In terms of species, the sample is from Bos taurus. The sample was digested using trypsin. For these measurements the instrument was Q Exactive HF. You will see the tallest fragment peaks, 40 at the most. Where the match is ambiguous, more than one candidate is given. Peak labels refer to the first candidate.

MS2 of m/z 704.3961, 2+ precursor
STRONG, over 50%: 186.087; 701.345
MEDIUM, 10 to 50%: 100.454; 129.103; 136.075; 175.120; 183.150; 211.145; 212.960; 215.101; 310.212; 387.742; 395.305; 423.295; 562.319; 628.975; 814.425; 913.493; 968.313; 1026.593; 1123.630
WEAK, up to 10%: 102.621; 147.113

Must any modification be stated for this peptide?
No modification to report.

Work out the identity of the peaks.
186.09 = b2, 701.35 = y6, 1123.63 = y10, 310.21 = internal VPL, 211.15 = internal PL, 913.49 = y8, 814.43 = y7, 562.32 = y10^2, 183.15 = internal PL-CO, 423.30 = internal PLVI, 1026.59 = y9, 129.10 = y1-H2O, 147.11 = y1

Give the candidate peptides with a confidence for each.
* ANVPLVIPAEEQK	99%

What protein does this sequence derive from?
Unconventional myosin-VIIb (MYO7B, A0AAA9T0J5), residues 880 to 892.

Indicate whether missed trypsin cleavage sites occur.
Missed sites: 0.